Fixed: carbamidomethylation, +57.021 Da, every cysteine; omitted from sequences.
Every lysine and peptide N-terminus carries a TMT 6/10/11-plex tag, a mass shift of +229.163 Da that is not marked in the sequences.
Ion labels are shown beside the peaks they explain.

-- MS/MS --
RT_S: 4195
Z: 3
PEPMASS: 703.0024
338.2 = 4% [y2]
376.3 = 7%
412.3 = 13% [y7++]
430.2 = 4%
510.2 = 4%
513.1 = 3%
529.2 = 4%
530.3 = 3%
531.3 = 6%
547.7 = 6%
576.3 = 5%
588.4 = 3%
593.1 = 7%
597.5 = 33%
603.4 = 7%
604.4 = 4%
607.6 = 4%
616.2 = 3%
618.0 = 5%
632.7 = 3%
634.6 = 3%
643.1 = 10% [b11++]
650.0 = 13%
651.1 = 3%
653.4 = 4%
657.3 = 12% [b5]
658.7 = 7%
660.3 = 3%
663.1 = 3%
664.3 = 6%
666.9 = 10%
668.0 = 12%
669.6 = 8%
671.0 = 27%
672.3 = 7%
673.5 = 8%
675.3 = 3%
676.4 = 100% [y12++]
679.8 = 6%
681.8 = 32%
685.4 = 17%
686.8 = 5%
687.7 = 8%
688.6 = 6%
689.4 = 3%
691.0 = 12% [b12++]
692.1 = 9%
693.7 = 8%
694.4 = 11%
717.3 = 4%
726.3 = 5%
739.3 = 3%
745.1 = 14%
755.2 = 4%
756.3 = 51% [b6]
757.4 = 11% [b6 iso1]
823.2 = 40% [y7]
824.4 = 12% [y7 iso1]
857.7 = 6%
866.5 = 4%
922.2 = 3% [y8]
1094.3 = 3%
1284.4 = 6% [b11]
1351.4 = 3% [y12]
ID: AGAVEVPGDCVPSEGDYR
Reliability: 90%
Matched intensity: 42% | Bonds covered: 6 of 17 | Protein match: Obscurin-like protein 1 (OBSL1, O75147) | Residues: 572-589 | Taxon: Homo sapiens | Precursor neutral mass: 2105.985 Da | Order not shown by the fragments: A1-E5, P7-C10, S13-D16, Y17-R18

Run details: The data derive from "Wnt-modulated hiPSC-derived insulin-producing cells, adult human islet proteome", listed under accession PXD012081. The sample was taken from Homo sapiens. Experimental condition: run type: fraction series; material: hiPSC-derived pancreatic endocrine cells and adult pancreatic islets (mixed in TMT pool); extract: basic pH reversed-phase peptide fraction. The proteins were cleaved with trypsin. Mass spectrometer Orbitrap Fusion, fragmentation CID. Fragment masses are of low resolution, good to about 0.5 m/z.